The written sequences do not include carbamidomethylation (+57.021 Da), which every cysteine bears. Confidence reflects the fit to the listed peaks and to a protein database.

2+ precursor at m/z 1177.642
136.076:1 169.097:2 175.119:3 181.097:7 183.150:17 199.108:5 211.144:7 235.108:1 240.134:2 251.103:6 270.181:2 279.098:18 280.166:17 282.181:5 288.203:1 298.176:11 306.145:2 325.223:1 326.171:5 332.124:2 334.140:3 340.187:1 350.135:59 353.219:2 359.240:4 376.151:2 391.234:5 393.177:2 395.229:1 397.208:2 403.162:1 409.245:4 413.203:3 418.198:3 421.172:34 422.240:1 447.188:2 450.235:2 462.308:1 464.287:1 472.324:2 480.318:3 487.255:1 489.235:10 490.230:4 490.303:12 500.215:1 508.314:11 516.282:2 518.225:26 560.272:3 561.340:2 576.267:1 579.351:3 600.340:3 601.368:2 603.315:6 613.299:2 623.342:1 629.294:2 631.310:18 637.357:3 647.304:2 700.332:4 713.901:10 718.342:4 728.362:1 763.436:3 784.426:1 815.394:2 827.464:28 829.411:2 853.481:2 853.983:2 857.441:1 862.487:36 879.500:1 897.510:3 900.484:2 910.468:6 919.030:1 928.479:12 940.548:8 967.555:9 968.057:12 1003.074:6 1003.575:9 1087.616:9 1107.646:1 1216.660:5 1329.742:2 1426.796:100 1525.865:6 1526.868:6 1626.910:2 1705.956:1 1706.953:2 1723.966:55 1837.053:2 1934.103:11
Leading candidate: DYAAPIPTVPLEFLPEEIALR [99%]
Modified residues: none
Calculated mass: 2353.2569 Da
Species: Homo sapiens
Order not fixed by the main ion series: D1-Y2, P15-E16
Ion assignments: 136.076 -> Y immonium | 169.097 -> internal-AP | 175.119 -> y1 | 181.097 -> internal-PT-18 | 183.150 -> internal-PI-28 | 199.108 -> internal-PT | 211.144 -> internal-PI | 235.108 -> internal-YA | 240.134 -> internal-AAP | 251.103 -> a2 | 279.098 -> b2 | 280.166 -> internal-PTV-18 | 282.181 -> internal-API | 288.203 -> y2 | 298.176 -> internal-PTV | 306.145 -> internal-YAA | 332.124 -> b3-18 | 340.187 -> internal-PLE | 350.135 -> b3 | 353.219 -> internal-AAPI | 359.240 -> y3 | 393.177 -> a4 | 395.229 -> internal-PTVP | 403.162 -> b4-18 | 409.245 -> internal-PIPT | 421.172 -> b4 | 472.324 -> y4 | 487.255 -> internal-PLEF | 490.230 -> a5 | 500.215 -> b5-18 | 508.314 -> internal-PIPTV | 518.225 -> b5 | 600.340 -> internal-PLEFL | 601.368 -> y5 | 603.315 -> a6 | 613.299 -> b6-18 | 631.310 -> b6 | 637.357 -> internal-PTVPLE | 713.901 -> y12^2+ | 728.362 -> b7 | 763.436 -> y13^2+ | 827.464 -> y7 | 829.411 -> b8 | 853.481 -> y15-18^2+ | 853.983 -> y15-18^2+ isotope | 862.487 -> y15^2+ | 900.484 -> a9 | 910.468 -> b9-18 | 919.030 -> y16^2+ | 928.479 -> b9 | 940.548 -> y8 | 967.555 -> y17^2+ | 968.057 -> y17^2+ isotope | 1003.074 -> y18^2+ | 1003.575 -> y18^2+ isotope | 1087.616 -> y9 | 1216.660 -> y10 | 1329.742 -> y11 | 1426.796 -> y12 | 1525.865 -> y13 | 1526.868 -> y13 isotope | 1626.910 -> y14 | 1705.956 -> y15-18 | 1706.953 -> y15-17 | 1723.966 -> y15 | 1837.053 -> y16 | 1934.103 -> y17

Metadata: Organism: Homo sapiens. The digesting enzyme was trypsin. Precursors were fragmented using HCD.